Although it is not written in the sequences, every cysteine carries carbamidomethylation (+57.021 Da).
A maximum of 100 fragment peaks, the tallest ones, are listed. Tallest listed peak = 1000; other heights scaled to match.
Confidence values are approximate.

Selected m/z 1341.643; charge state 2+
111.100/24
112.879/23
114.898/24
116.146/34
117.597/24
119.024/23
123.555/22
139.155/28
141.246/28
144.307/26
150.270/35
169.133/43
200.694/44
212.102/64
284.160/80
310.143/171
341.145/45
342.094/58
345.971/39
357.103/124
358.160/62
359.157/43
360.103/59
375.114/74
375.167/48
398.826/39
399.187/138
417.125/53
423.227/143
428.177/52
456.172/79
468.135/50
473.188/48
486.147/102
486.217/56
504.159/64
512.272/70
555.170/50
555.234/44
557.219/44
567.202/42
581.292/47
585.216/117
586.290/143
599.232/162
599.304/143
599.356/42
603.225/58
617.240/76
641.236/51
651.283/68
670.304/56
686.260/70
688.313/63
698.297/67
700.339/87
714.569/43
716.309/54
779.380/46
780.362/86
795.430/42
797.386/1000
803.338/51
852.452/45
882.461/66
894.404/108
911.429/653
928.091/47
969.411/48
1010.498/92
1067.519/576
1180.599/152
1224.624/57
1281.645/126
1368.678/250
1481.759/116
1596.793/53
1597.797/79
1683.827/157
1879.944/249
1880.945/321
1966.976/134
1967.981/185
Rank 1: IEDDGSVSPVSDISTLGVNPNYLM[+31.9898]K
Assignment confidence: 0.90
Competing matches: n/a
Modifications: dioxidation on M24; Elemental formula: C114H184N28O44S; Explained intensity: 76%; Order not shown by the fragments: I1-D3, G5-S6, P9-V10, M24-K25
Identified fragments:
mz,ion
212.10,internal-NP
284.16,internal-VSP
310.14,y2
342.09,internal-EDD-H2O
358.16,b3
359.16,internal-DGSV
360.10,internal-EDD
375.11,internal-DDGS
375.17,internal-PNY
399.19,internal-PVSD
417.13,internal-EDDG
423.23,y3
473.19,b4
512.27,internal-PVSDI
586.29,y4
599.23,b6-H2O
599.30,internal-PVSDIS
617.24,b6
651.28,internal-PNYLM[+31.9898]
688.31,a7
698.30,b7-H2O
700.34,y5
716.31,b7
780.36,y6-NH3
797.39,y6
803.34,b8
894.40,y7-NH3
911.43,y7
1010.50,y8
1067.52,y9
1180.60,y10
1281.65,y11
1368.68,y12
1481.76,y13
1596.79,y14
1597.80,y14 iso1
1683.83,y15
1879.94,y17
1880.95,y17 iso1
1966.98,y18
1967.98,y18 iso1

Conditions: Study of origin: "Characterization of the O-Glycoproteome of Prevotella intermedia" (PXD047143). The origin of the sample is Prevotella intermedia ATCC 25611 = DSM 20706. Recorded for this sample: strain: ATCC 25611. The peptides come from proteins digested with trypsin. MS/MS acquired on Orbitrap Fusion Lumos.